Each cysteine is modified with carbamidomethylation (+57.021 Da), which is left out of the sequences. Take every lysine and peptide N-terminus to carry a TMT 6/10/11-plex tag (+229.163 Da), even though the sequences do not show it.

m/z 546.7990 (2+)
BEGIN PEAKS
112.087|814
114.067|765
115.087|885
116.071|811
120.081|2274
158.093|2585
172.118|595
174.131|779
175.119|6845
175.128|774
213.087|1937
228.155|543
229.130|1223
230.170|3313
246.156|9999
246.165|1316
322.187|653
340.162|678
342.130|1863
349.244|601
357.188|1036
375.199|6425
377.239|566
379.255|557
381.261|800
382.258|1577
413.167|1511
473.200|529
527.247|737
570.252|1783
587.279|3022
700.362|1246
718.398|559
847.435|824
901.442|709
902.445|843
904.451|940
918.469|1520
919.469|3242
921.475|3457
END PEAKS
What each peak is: no ion series assigned
Best candidate: not identified

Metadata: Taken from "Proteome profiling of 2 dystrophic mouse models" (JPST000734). This sample is of Mus musculus origin. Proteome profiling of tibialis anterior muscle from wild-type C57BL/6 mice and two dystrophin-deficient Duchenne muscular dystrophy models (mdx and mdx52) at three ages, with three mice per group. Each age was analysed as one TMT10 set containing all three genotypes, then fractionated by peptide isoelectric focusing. Experimental condition: strain: C57BL/6 background; material: tibialis anterior muscle; health: mixed: healthy and Duchenne muscular dystrophy models; time: 80 weeks of age; multiplexed genotypes: wild type, mdx, mdx52 (3 mice each); fraction: IEF fraction 36. Peptides were produced with trypsin as the protease. Instrument used: Q Exactive. Fragmentation used: HCD.